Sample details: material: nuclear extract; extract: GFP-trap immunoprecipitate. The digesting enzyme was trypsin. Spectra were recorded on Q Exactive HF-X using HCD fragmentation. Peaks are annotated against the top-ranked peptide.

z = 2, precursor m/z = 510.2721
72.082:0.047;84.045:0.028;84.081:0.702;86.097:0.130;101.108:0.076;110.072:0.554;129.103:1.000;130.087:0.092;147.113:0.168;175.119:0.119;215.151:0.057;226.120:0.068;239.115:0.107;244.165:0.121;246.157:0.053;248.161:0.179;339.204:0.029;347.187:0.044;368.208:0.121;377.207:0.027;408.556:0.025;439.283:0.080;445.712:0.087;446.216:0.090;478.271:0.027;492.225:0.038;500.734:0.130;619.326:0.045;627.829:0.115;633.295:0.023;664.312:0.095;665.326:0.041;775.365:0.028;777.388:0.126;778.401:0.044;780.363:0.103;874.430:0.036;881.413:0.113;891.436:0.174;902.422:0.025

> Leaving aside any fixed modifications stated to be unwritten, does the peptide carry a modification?
The answer is no.

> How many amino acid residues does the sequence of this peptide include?
The peptide has 9 residues.

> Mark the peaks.
147.113 [y1 +K] | 248.161 [y2 +T] | 377.207 [y3 +E] | 664.312 [y6 +ASE] | 777.388 [y7 +L] | 891.436 [y8 +N] | 446.216 [y8 2+] | 129.103 [y1-H2O] | 130.087 [y1-NH3] | 874.430 [y8-NH3] | 226.120 [b2-NH3] | 339.204 [b3-NH3] | 101.108 [a1] | 215.151 [a2] | 84.045 [imm(E-H2O)] | 84.081 [imm(K-NH3)] | 86.097 [imm(L/I)]

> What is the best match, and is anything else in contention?
KNLASEETK
Confidence: confident

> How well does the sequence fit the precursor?
The m/z calculates to 510.2720, so the error is +0.2 ppm.

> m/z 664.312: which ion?
mz=664.312; ion=y6; description=the last 6 residues (ASEETK), charge 1+

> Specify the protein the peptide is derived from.
Structural maintenance of chromosomes protein 2 (Smc2, Q8CG48), residues 322 to 330.

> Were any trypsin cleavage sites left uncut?
The peptide has 1, after K1.